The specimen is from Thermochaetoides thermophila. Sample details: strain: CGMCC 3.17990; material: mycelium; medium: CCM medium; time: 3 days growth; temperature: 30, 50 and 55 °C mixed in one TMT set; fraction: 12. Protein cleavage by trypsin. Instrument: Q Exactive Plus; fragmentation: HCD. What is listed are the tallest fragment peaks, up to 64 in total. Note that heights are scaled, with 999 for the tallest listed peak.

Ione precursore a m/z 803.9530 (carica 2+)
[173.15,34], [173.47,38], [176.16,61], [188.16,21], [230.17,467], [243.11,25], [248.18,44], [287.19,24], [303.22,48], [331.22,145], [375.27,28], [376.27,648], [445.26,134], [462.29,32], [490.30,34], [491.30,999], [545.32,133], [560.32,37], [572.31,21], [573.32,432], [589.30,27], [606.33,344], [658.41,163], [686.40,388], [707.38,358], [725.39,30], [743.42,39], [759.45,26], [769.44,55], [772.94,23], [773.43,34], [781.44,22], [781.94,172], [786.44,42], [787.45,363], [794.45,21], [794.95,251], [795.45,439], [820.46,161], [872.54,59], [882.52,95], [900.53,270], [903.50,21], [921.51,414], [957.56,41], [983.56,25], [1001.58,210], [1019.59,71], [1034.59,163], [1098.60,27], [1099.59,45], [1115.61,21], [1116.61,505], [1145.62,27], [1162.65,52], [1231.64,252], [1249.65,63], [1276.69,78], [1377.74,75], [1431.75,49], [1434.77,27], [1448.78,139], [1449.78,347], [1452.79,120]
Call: (tmt)-TNQITITN(deam)DK(tmt)
Probability: 99%
Error: -4.0 ppm | Intensity explained: 82% | Protein: Heat shock protein 70-like protein (CTHT_0007430, G0RYP6) | Organism: Chaetomium thermophilum | Observed mass: 1605.891 Da
Peak identities: cleaved tag 230.17; int NQ 243.11; a1 303.22; b1 331.22; y1 376.27; b2 445.26; y2 491.30; a3 545.32; b3 573.32; y3-NH3 589.30; y3 606.33; a4 658.41; b4 686.40; y4 707.38; a5 759.45; b5-H2O 769.44; b5 787.45; p-H2O^2 794.95; p-NH3^2 795.45; y5 820.46; a6 872.54; b6-H2O 882.52; b6 900.53; y6-H2O 903.50; y6 921.51; b7-H2O 983.56; b7 1001.58; y7 1034.59; b8-H2O 1098.60; b8-NH3 1099.59; b8 1116.61; y8-NH3 1145.62; y8 1162.65; b9 1231.64; y9 1276.69